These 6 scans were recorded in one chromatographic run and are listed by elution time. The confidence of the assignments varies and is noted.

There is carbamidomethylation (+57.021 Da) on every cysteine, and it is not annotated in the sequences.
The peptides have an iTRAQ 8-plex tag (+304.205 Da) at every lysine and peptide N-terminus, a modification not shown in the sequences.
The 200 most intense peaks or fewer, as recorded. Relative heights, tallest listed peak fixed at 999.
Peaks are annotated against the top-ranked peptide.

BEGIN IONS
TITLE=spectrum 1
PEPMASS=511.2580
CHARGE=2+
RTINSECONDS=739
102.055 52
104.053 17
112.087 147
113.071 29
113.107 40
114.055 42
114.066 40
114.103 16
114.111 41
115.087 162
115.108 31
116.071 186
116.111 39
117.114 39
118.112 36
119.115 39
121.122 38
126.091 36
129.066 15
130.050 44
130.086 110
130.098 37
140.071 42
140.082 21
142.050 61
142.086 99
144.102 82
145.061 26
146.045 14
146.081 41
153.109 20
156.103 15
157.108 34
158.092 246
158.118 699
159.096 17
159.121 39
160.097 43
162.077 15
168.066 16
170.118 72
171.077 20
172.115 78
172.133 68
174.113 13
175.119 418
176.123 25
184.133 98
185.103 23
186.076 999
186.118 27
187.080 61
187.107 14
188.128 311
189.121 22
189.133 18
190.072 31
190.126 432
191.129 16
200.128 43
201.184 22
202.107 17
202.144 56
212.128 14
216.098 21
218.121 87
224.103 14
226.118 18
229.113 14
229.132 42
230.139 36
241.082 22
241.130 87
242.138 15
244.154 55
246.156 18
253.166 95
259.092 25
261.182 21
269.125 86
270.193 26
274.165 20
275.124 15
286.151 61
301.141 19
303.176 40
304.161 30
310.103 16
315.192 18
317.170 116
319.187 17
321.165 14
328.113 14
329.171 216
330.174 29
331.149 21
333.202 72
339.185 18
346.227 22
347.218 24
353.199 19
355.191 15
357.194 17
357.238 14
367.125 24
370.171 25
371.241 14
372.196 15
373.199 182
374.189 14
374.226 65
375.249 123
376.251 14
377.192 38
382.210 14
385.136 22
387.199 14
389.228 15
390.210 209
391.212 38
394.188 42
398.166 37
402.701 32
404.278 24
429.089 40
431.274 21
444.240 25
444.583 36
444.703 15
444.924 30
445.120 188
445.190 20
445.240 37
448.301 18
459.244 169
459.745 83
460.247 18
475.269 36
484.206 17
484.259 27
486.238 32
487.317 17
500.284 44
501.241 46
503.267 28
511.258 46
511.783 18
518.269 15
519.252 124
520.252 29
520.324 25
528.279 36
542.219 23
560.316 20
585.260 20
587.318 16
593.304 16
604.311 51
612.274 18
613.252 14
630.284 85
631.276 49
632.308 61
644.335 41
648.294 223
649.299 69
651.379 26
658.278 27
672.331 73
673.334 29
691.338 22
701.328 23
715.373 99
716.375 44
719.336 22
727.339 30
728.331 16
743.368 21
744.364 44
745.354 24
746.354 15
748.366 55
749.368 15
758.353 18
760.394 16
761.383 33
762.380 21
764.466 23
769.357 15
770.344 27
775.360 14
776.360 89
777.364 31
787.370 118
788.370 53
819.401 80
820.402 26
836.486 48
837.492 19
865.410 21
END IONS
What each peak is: none made
Peptide call: no reliable match
Observed mass: 1020.501 Da

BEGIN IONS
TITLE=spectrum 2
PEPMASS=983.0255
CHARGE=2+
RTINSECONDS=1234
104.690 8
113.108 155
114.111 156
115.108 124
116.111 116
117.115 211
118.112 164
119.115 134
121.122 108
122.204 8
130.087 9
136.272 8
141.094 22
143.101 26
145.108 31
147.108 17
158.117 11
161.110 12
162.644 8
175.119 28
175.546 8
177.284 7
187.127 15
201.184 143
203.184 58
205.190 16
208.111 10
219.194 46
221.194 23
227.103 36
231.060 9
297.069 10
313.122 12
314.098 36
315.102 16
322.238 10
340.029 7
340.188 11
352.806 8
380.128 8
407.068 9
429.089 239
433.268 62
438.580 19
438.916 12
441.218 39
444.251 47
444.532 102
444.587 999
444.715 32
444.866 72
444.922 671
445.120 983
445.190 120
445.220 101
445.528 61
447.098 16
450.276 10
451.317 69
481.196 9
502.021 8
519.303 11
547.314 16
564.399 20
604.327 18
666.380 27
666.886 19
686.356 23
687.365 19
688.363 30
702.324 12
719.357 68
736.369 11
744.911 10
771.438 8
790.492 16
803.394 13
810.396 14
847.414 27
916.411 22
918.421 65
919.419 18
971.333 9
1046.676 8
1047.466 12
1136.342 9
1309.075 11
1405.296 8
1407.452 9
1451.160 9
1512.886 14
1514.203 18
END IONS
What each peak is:
113.108 tag reporter
114.111 tag reporter
115.108 tag reporter
116.111 tag reporter
117.115 tag reporter
118.112 tag reporter
119.115 tag reporter
121.122 tag reporter
433.268 b1
451.317 y1
547.314 b2
564.399 y2
604.327 b3
702.324 b4-NH3
719.357 b4
790.492 y4
847.414 b5
Peptide call: QNGDQAEQPELK
Conf.: fairly high
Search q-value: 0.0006
Observed mass: 1964.036 Da

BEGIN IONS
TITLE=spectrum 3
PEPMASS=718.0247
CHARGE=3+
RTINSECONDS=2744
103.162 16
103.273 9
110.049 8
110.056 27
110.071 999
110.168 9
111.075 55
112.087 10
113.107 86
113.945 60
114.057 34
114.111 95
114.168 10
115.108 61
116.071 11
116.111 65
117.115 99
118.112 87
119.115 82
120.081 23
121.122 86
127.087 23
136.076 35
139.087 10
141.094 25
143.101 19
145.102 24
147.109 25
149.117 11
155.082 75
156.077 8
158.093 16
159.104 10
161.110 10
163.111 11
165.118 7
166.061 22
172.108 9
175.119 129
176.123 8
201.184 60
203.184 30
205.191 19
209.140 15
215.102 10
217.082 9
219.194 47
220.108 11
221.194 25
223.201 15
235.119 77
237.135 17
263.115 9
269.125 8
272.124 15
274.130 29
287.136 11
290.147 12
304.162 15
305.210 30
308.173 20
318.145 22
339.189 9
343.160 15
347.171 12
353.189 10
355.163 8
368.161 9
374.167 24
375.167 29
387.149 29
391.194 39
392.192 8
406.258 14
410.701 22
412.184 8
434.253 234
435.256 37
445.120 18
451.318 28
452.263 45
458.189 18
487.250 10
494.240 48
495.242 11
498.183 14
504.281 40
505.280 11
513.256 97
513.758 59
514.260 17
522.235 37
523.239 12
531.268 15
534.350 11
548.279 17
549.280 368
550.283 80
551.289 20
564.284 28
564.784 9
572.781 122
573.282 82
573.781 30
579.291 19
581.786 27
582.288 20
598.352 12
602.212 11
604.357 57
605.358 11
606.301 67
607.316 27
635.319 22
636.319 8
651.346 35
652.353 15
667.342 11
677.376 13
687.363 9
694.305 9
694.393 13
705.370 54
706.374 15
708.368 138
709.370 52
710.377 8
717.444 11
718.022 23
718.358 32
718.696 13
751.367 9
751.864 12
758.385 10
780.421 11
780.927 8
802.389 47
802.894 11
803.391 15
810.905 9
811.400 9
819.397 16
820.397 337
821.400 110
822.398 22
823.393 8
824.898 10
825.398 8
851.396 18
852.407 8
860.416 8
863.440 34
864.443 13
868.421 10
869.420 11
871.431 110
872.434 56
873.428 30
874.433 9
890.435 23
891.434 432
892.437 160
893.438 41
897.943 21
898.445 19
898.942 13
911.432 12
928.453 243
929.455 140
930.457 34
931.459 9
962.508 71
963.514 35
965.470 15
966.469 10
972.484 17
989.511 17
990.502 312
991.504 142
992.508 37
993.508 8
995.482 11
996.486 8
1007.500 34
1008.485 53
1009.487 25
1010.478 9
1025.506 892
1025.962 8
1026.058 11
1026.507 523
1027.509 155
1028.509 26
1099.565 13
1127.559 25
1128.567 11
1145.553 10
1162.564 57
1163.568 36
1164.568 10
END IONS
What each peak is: none made
Peptide call: unidentified
Observed mass: 2151.052 Da

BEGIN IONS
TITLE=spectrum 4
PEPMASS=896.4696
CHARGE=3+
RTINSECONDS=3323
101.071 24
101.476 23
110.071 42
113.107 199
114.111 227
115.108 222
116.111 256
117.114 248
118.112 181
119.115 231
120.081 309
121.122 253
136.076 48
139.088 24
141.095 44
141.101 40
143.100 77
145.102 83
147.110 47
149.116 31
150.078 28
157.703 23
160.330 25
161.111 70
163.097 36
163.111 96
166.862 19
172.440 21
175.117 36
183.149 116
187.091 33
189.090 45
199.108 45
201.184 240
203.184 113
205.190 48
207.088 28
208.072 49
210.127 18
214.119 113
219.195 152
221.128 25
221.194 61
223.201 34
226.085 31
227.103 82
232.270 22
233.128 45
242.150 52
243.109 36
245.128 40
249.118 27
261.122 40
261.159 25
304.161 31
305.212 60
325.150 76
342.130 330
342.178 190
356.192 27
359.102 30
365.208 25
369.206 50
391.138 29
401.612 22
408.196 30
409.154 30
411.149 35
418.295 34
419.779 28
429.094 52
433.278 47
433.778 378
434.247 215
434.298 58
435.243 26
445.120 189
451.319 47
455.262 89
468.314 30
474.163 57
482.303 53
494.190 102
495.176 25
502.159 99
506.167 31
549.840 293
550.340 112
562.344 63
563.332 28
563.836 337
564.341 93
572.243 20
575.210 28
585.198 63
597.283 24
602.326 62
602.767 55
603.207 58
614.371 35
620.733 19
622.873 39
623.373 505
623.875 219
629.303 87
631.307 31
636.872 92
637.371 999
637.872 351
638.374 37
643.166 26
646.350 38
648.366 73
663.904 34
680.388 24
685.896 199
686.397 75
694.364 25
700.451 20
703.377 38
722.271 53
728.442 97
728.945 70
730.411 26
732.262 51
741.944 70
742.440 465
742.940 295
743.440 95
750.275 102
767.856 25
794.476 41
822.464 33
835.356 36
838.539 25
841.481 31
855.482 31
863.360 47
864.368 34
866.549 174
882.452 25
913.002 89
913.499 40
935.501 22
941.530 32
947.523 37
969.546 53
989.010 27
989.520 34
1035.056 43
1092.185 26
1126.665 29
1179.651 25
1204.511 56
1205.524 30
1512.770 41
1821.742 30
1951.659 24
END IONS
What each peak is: none made
Peptide call: no peptide assigned
Observed mass: 2686.387 Da

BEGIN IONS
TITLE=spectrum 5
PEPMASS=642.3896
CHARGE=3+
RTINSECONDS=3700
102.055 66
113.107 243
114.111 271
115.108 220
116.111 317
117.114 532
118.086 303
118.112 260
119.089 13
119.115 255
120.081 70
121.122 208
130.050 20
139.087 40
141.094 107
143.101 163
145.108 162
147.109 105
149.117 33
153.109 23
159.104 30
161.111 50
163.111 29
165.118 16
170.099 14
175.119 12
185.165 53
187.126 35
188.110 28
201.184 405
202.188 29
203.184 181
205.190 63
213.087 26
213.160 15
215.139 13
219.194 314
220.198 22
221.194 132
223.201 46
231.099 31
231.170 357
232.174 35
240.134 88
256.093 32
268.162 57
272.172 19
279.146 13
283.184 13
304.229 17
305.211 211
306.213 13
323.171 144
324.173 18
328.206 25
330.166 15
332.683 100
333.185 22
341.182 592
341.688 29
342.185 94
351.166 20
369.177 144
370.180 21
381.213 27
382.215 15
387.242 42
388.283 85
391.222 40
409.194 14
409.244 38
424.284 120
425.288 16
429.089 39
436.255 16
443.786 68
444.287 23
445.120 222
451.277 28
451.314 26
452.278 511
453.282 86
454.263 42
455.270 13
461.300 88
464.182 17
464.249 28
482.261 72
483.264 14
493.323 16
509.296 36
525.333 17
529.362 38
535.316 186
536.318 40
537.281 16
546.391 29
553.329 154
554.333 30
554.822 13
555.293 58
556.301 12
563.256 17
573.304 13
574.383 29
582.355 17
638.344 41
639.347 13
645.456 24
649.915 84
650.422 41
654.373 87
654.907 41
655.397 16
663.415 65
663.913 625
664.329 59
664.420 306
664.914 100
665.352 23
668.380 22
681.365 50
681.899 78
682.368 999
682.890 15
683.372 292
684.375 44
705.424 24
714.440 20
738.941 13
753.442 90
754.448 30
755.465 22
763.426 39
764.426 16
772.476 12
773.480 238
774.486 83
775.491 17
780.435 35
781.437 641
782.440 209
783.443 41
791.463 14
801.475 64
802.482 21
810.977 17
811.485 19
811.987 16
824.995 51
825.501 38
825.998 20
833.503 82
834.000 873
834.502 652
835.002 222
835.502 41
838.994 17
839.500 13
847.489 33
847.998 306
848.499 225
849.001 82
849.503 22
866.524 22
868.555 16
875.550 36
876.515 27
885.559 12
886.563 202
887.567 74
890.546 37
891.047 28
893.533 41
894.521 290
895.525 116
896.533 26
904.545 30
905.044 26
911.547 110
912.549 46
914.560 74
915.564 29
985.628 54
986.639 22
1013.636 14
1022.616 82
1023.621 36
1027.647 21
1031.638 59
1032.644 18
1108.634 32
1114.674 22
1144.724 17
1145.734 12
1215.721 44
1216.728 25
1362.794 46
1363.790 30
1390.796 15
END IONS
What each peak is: none made
Peptide call: unknown
Observed mass: 1924.147 Da

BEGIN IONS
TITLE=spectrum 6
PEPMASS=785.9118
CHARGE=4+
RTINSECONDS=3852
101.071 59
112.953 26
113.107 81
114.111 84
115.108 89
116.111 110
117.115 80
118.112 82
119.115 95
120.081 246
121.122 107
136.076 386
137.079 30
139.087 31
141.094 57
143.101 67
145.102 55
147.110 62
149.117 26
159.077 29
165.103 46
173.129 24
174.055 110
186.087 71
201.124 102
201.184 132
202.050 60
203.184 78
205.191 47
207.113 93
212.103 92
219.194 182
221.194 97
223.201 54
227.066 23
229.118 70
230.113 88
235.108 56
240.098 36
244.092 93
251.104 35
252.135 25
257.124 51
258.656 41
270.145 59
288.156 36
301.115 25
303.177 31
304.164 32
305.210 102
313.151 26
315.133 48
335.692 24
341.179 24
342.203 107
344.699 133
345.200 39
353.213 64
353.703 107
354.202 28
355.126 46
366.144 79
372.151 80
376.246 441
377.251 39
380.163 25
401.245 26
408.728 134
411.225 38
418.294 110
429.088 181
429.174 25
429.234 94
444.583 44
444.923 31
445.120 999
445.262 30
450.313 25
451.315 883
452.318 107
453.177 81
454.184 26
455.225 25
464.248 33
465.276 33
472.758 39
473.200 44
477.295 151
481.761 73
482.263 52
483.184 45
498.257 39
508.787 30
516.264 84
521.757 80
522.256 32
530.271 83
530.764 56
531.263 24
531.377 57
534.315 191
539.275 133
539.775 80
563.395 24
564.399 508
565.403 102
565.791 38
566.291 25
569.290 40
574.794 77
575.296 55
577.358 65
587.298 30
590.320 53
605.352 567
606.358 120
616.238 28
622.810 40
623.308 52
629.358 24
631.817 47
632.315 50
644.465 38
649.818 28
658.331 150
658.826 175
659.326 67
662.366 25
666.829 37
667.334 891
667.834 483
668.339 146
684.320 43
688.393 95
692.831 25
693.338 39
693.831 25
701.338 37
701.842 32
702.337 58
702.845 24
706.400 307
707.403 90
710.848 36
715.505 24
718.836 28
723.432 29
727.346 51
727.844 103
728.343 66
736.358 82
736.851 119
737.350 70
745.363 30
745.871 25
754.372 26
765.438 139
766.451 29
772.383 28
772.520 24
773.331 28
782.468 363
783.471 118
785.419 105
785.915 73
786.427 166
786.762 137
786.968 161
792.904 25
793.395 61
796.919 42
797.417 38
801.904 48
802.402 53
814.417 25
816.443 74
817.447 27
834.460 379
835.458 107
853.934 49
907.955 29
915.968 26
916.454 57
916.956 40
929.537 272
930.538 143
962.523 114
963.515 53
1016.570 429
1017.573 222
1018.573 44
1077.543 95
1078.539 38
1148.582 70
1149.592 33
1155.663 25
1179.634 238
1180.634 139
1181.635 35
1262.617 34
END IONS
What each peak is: none made
Peptide call: no confident match
Observed mass: 3139.618 Da

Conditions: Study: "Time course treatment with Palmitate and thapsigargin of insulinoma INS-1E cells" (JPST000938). The sample was taken from Rattus rattus. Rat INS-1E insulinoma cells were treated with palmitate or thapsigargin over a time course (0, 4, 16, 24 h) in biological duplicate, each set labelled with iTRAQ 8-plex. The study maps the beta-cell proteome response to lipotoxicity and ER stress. Sample conditions: material: INS-1E insulinoma cells; strain: INS-1E. The proteins had been digested by trypsin. The instrument was LTQ Orbitrap Velos, and the fragmentation method was HCD.